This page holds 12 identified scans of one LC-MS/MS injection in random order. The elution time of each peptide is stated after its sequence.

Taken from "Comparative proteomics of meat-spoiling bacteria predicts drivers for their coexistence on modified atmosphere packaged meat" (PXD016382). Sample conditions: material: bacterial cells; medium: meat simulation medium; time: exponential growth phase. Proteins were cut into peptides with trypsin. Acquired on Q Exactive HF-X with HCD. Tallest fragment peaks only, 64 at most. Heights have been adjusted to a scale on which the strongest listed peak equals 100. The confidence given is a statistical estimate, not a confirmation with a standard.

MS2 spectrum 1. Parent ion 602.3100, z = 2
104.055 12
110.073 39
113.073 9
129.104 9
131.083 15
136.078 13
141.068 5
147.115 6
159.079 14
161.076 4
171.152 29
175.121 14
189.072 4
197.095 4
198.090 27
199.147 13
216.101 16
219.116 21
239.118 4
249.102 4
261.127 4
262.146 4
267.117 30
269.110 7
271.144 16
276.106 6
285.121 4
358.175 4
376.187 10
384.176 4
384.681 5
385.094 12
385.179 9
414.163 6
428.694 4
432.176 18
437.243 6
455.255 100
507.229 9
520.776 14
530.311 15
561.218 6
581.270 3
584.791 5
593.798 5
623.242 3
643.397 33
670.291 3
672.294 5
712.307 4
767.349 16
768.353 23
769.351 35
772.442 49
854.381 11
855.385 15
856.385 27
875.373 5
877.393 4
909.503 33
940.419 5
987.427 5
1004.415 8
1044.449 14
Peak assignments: {"175.121": "y1", "530.311": "y4", "643.397": "y5", "772.442": "y6", "909.503": "y7", "455.255": "y7++", "520.776": "y8++", "432.176": "b3", "561.218": "b4", "414.163": "b3-H2O", "267.117": "a2", "593.798": "p-NH3++", "269.110": "internal MH", "104.055": "imm(M)", "110.073": "imm(H)", "136.078": "imm(Y)"}
Putative IDs: {"YMHEINQLR": 0.99}
Likely interfering peptide: ASGMSPYMNDK (2+, m/z 600.76): y1 147.115, b2 159.079, b3 216.101, y3 376.187, y4 507.229, y5 670.291, y6 767.349, y7 854.381
RT (min): 33.5

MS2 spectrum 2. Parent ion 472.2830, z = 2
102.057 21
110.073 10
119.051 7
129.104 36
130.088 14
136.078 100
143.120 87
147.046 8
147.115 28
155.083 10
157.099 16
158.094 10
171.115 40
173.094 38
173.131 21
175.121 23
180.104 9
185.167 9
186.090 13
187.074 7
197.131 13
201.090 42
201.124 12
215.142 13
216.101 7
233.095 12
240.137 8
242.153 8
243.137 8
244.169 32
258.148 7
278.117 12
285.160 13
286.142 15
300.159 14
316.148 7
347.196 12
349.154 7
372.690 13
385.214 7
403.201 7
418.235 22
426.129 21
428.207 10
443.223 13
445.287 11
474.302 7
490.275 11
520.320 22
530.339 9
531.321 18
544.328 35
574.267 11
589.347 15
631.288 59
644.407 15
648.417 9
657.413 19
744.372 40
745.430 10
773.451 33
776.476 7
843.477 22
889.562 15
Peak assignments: {"147.115": "y1", "347.196": "y3", "418.235": "y4", "531.321": "y5", "644.407": "y6", "773.451": "y7", "171.115": "b2", "300.159": "b3", "129.104": "y1-H2O", "130.088": "y1-NH3", "258.148": "y2-H2O", "143.120": "a2", "385.214": "internal IAAE", "102.057": "imm(E)"}
Putative IDs: {"AVEIIAAEK": 0.99}
Likely interfering peptide: VGELAANIR (2+, m/z 471.78): b2 157.099, y1 175.121, b3 286.142, y5 544.328, y6 657.413, y8 843.477
RT (min): 38.0

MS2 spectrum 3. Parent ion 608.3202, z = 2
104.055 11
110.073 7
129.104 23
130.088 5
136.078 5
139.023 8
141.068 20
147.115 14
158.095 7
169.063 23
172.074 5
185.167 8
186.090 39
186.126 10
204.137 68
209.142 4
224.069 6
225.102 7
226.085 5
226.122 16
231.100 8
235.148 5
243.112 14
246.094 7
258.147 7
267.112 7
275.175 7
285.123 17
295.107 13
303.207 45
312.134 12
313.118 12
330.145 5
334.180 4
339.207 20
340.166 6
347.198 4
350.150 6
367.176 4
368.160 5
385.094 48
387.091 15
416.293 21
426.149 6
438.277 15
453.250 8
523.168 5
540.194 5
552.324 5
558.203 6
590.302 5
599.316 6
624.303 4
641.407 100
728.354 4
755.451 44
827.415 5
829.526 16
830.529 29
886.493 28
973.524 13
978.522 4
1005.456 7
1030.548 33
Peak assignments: {"147.115": "y1", "204.137": "y2", "303.207": "y3", "416.293": "y4", "641.407": "y6", "755.451": "y7", "886.493": "y8", "973.524": "y9", "1030.548": "y10", "186.090": "b2", "243.112": "b3", "330.145": "b4", "129.104": "y1-H2O", "130.088": "y1-NH3", "186.126": "y2-H2O", "169.063": "b2-NH3", "225.102": "b3-H2O", "226.085": "b3-NH3", "312.134": "b4-H2O", "313.118": "b4-NH3", "558.203": "b6-NH3", "158.095": "a2", "599.316": "p-H2O++", "172.074": "internal NG", "226.122": "internal PQ", "246.094": "internal MN", "339.207": "internal PQI", "340.166": "internal NPQ", "438.277": "internal PQIV", "453.250": "internal NPQI", "104.055": "imm(M)"}
Putative IDs: {"ANGSMNPQIVGK": 0.99}
RT (min): 33.5

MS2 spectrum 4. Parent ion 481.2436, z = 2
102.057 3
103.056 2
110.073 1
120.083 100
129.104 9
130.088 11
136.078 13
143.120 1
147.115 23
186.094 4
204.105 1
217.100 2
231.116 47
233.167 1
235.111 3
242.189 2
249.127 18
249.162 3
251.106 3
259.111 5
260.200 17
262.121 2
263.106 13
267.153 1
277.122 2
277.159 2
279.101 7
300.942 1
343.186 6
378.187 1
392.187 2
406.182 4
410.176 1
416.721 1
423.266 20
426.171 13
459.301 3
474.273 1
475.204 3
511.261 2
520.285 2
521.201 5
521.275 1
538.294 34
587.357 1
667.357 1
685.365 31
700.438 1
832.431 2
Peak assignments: {"147.115": "y1", "260.200": "y2", "423.266": "y3", "538.294": "y4", "685.365": "y5", "343.186": "y5++", "832.431": "y6", "416.721": "y6++", "277.122": "b2", "129.104": "y1-H2O", "130.088": "y1-NH3", "242.189": "y2-H2O", "520.285": "y4-H2O", "667.357": "y5-H2O", "259.111": "b2-H2O", "406.182": "b3-H2O", "102.057": "a1", "249.127": "a2", "235.111": "internal FD-CO", "249.162": "internal YL-CO", "251.106": "internal DY-CO", "263.106": "internal FD", "277.159": "internal YL", "279.101": "internal DY", "392.187": "internal DYL", "410.176": "internal FFD", "426.171": "internal FDY", "120.083": "imm(F)", "136.078": "imm(Y)"}
Putative IDs: {"EFFDYLK": 0.99}
RT (min): 52.8

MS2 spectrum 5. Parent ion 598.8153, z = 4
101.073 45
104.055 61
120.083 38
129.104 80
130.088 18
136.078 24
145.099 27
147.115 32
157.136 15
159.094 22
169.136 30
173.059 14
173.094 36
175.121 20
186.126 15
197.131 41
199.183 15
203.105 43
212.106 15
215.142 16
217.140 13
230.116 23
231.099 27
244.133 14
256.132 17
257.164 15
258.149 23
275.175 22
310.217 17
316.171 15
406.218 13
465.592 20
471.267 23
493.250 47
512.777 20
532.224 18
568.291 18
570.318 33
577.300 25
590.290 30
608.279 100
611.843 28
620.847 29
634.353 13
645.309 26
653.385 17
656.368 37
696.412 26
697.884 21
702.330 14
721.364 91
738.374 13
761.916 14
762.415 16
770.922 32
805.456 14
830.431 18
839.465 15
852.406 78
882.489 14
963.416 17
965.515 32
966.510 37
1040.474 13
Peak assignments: {"147.115": "y1", "275.175": "y2", "406.218": "y3", "493.250": "y4", "608.279": "y5", "721.364": "y6", "852.406": "y7", "532.224": "b4", "645.309": "b5", "702.330": "b6", "830.431": "b7", "570.318": "b10++", "620.847": "b11++", "656.368": "b12++", "770.922": "b14++", "129.104": "y1-H2O", "130.088": "y1-NH3", "257.164": "y2-H2O", "258.149": "y2-NH3", "611.843": "b11-H2O++", "697.884": "b13-H2O++", "761.916": "b14-H2O++", "762.415": "b14-NH3++", "145.099": "internal TA-CO", "169.136": "internal PV-CO", "173.094": "internal TA", "186.126": "internal GK", "197.131": "internal PV", "212.106": "internal TQ-H2O", "215.142": "internal IT", "230.116": "internal TQ", "310.217": "internal PVI", "101.073": "imm(Q)", "104.055": "imm(M)"}
Putative IDs: {"KC(+57.02)NELGKPVITATQMLDSMQK": 0.99}
RT (min): 50.5

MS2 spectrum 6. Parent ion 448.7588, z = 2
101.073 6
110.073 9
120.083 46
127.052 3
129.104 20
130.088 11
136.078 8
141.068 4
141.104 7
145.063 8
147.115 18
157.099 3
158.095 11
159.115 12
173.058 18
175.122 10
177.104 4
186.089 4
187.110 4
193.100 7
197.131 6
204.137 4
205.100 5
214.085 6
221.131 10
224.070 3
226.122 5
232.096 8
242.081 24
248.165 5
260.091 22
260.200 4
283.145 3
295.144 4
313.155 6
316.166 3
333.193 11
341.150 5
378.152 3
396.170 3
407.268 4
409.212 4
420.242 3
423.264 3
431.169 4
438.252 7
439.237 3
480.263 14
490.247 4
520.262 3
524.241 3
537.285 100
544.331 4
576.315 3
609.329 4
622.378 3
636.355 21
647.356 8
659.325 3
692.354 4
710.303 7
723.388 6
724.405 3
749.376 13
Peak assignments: {"147.115": "y1", "260.200": "y2", "407.268": "y3", "544.331": "y4", "490.247": "b4", "129.104": "y1-H2O", "130.088": "y1-NH3", "197.131": "a2", "101.073": "imm(Q)", "110.073": "imm(H)", "120.083": "imm(F)"}
Putative IDs: {"(-17.03)-QIQHFLK": 0.95}
Likely interfering peptide: DGSVGFSAR (2+, m/z 448.22): b2 173.058, y1 175.122, b3 260.091, y3 333.193, y4 480.263, y5 537.285, y6 636.355, y7 723.388
RT (min): 32.1

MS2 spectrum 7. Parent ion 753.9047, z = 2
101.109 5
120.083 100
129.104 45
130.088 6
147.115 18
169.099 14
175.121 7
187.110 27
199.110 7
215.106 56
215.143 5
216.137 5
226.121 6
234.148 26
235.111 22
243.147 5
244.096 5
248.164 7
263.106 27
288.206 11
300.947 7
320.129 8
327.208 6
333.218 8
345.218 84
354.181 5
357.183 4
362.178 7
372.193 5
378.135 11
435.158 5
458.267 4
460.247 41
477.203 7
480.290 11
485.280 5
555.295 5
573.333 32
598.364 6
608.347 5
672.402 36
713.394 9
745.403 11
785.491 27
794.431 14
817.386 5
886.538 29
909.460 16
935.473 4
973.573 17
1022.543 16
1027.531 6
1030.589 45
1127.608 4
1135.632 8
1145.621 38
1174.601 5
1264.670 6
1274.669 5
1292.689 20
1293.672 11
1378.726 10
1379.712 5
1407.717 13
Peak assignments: {"147.115": "y1", "248.164": "y2", "345.218": "y3", "460.247": "y4", "573.333": "y5", "672.402": "y6", "785.491": "y7", "886.538": "y8", "973.573": "y9", "1030.589": "y10", "1145.621": "y11", "1292.689": "y12", "1407.717": "y13", "215.106": "b2", "362.178": "b3", "477.203": "b4", "129.104": "y1-H2O", "130.088": "y1-NH3", "327.208": "y3-H2O", "1127.608": "y11-H2O", "1274.669": "y12-H2O", "817.386": "b8-H2O", "187.110": "a2", "199.110": "internal PT", "215.143": "internal TL", "235.111": "internal DF-CO", "263.106": "internal DF", "320.129": "internal FDG", "378.135": "internal DFD", "435.158": "internal DFDG", "101.109": "imm(K)", "120.083": "imm(F)"}
Putative IDs: {"VDFDGSTLVIDPTK": 0.90}
RT (min): 52.4

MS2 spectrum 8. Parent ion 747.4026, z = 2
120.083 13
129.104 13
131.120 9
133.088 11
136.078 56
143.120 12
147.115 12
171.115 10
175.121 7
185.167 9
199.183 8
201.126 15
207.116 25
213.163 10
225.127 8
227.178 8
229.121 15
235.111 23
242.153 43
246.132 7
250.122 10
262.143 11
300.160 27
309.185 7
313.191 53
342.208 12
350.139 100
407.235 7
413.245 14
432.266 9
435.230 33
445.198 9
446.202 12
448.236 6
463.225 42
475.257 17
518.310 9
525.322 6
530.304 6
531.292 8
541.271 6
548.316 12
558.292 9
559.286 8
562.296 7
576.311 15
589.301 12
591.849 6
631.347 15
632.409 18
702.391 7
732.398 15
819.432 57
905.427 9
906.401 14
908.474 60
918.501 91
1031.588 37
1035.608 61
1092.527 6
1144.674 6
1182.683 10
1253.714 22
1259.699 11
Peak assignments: {"147.115": "y1", "262.143": "y2", "475.257": "y4", "631.347": "y6", "732.398": "y7", "819.432": "y8", "918.501": "y9", "1031.588": "y10", "1144.674": "y11", "1259.699": "y12", "235.111": "b2", "350.139": "b3", "463.225": "b4", "576.311": "b5", "129.104": "y1-H2O", "207.116": "a2", "435.230": "a4", "548.316": "a5", "185.167": "internal IV-CO", "199.183": "internal LI-CO", "201.126": "internal DL-CO", "213.163": "internal IV", "227.178": "internal LI", "229.121": "internal DL", "300.160": "internal ADL", "342.208": "internal DLI", "413.245": "internal ADLI", "136.078": "imm(Y)"}
Putative IDs: {"YADLIVSTGVNVDK": 0.90}
Likely interfering peptide: IQAFPSNIVAGIHK (2+, m/z 747.94): b2 242.153, b3 313.191, y5 525.322, y10 1035.608, y11 1182.683, y12 1253.714
RT (min): 48.7

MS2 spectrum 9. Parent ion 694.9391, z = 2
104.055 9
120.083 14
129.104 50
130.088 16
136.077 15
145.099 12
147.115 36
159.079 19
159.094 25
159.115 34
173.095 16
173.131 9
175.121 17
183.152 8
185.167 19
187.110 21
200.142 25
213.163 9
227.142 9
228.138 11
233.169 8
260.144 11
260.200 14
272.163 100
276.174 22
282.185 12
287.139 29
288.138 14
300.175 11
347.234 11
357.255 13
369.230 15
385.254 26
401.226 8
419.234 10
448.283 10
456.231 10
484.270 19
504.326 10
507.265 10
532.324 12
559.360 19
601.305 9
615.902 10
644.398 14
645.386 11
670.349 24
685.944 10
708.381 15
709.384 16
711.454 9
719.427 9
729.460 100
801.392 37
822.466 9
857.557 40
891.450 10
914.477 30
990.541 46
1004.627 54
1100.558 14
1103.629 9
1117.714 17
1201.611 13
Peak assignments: {"147.115": "y1", "260.200": "y2", "347.234": "y3", "448.283": "y4", "729.460": "y7", "857.557": "y8", "1004.627": "y9", "1117.714": "y10", "559.360": "y10++", "615.902": "y11++", "159.079": "b2", "272.163": "b3", "385.254": "b4", "532.324": "b5", "129.104": "y1-H2O", "130.088": "y1-NH3", "711.454": "y7-H2O", "357.255": "a4", "504.326": "a5", "282.185": "internal PAL", "120.083": "imm(F)"}
Putative IDs: {"TGLLFKPALTSLK": 0.99}
Likely interfering peptide: SVTWLMWHTAR (2+, m/z 694.36): y1 175.121, b2 187.110, y4 484.270, y5 670.349, y6 801.392, y7 914.477, y8 1100.558, y9 1201.611
RT (min): 51.6

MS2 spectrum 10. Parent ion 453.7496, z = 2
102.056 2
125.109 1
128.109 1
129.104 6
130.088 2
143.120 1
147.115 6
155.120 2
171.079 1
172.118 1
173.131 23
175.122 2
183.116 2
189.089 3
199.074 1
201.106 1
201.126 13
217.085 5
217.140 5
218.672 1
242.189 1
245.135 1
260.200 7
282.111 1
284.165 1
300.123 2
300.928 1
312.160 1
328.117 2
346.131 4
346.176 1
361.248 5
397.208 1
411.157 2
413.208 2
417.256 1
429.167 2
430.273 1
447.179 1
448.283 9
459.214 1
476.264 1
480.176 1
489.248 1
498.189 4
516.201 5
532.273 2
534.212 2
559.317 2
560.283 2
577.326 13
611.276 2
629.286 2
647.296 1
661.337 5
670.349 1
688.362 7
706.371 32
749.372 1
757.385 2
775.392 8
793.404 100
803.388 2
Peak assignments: {"147.115": "y1", "260.200": "y2", "361.248": "y3", "448.283": "y4", "577.326": "y5", "706.371": "y6", "793.404": "y7", "397.208": "y7++", "201.126": "b2", "459.214": "b4", "647.296": "b6", "129.104": "y1-H2O", "130.088": "y1-NH3", "242.189": "y2-H2O", "430.273": "y4-H2O", "559.317": "y5-H2O", "688.362": "y6-H2O", "775.392": "y7-H2O", "183.116": "b2-H2O", "312.160": "b3-H2O", "629.286": "b6-H2O", "173.131": "a2", "171.079": "internal ST-H2O", "189.089": "internal ST", "199.074": "internal SE-H2O", "217.085": "internal SE", "328.117": "internal SEE-H2O", "346.131": "internal SEE", "447.179": "internal EEST", "102.056": "imm(E)"}
Putative IDs: {"ISEESTLK": 0.99}
RT (min): 28.5

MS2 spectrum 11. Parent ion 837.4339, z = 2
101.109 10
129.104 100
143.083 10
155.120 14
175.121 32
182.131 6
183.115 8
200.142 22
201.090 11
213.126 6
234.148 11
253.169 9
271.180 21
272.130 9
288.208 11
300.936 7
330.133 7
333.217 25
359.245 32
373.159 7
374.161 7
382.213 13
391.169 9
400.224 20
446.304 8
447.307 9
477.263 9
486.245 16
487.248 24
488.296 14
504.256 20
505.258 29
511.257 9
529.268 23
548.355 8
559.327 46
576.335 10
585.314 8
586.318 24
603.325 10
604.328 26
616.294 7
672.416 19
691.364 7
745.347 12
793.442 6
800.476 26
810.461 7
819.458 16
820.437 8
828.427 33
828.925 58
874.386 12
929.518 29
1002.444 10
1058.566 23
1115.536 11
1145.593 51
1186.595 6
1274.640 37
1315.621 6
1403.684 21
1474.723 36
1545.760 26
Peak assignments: {"175.121": "y1", "288.208": "y2", "359.245": "y3", "559.327": "y5", "672.416": "y6", "800.476": "y7", "929.518": "y8", "1058.566": "y9", "1145.593": "y10", "1274.640": "y11", "1403.684": "y12", "1474.723": "y13", "1545.760": "y14", "200.142": "b2", "271.180": "b3", "400.224": "b4", "529.268": "b5", "745.347": "b7", "874.386": "b8", "1002.444": "b9", "1115.536": "b10", "1315.621": "b12", "182.131": "b2-H2O", "183.115": "b2-NH3", "253.169": "b3-H2O", "382.213": "b4-H2O", "511.257": "b5-H2O", "101.109": "a1", "828.427": "p-H2O++", "828.925": "p-NH3++", "143.083": "internal AA", "201.090": "internal AE", "272.130": "internal AAE", "330.133": "internal AEE"}
Putative IDs: {"KAAEESEEQIAEALR": 0.99}
RT (min): 41.6

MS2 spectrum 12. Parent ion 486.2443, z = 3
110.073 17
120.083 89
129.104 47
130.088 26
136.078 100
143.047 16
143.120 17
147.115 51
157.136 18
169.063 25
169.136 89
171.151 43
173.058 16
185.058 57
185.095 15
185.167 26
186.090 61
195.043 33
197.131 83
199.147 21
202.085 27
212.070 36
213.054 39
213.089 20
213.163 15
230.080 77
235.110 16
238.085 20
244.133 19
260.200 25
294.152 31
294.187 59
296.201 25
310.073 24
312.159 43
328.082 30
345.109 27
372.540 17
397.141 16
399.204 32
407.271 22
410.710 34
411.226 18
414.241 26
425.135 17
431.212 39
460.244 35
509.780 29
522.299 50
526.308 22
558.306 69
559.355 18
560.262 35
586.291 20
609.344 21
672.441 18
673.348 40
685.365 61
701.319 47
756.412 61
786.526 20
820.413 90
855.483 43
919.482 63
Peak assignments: {"147.115": "y1", "294.187": "y2", "407.271": "y3", "522.299": "y4", "685.365": "y5", "244.133": "b2", "414.241": "b4", "586.291": "b6", "701.319": "b7", "129.104": "y1-H2O", "130.088": "y1-NH3", "120.083": "imm(F)", "136.078": "imm(Y)"}
Putative IDs: {"KDAVGDDAYDIFK": 0.99}
Likely interfering peptide: DNDPVVFLEHM(+15.99)K (3+, m/z 487.24): b2 230.080, y2 294.152, b3 345.109, y3 431.212, y5 673.348, y6 820.413, y7 919.482
RT (min): 46.4